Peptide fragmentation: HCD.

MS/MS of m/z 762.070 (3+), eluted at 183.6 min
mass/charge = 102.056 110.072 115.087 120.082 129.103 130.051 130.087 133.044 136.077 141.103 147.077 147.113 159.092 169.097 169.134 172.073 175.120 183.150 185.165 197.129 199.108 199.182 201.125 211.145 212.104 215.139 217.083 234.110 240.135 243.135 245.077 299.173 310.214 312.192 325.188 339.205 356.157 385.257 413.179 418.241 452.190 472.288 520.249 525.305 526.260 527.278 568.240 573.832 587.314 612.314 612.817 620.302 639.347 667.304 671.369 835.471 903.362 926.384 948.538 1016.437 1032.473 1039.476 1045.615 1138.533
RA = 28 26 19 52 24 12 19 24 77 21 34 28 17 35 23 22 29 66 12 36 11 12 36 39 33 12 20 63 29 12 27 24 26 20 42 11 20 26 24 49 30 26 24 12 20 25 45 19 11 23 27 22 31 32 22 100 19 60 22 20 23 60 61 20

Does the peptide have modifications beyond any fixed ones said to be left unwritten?
Yes. To report: deamidation on N9.

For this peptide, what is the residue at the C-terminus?
A, alanine.

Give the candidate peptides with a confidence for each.
TDDHVVSGN(+0.98)LVTPLPVILGHEA [0.99]

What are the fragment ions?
{"102.06": "imm. E", "110.07": "imm. H", "217.08": "b2", "310.21": "internal-LPV", "312.19": "internal-TPL", "356.16": "y3", "413.18": "y4", "418.24": "y8(2+)", "526.26": "y5", "568.24": "b5", "573.83": "y11(2+)", "620.30": "b12(2+)", "639.35": "y6", "667.30": "b6", "835.47": "y8", "926.38": "b9", "948.54": "y9", "1039.48": "b10", "1045.62": "y10", "1138.53": "b11"}

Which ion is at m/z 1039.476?
It is b10 at m/z 1039.476: the first 10 residues (TDDHVVSGNL), charge 1+.